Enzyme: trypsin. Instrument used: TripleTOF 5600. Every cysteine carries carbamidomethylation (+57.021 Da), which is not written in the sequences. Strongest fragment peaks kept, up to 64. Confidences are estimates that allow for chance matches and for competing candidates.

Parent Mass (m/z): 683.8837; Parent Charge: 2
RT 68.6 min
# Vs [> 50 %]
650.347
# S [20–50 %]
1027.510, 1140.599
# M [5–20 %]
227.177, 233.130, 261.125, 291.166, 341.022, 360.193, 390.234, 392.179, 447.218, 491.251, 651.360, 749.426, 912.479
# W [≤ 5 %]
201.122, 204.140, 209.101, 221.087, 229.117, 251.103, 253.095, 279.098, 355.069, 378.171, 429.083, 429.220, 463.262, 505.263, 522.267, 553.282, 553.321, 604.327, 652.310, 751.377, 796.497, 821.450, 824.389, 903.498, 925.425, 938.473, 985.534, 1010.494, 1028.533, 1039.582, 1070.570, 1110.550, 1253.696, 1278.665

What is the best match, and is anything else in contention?
LILDYVPYVSGK, 99%

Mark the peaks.
internal LD-CO	201.122
b2	227.177
internal LD	229.117
internal PY-CO	233.130
internal DY-CO	251.103
internal PY	261.125
internal DY	279.098
y3	291.166
internal YVP	360.193
y4	390.234
internal LDY	392.179
internal LDYV	491.251
internal ILDY	505.263
y6	650.347
y7	749.426
y8	912.479
y9-NH3	1010.494
y9	1027.510
y10	1140.599
y11	1253.696

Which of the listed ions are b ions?
b2.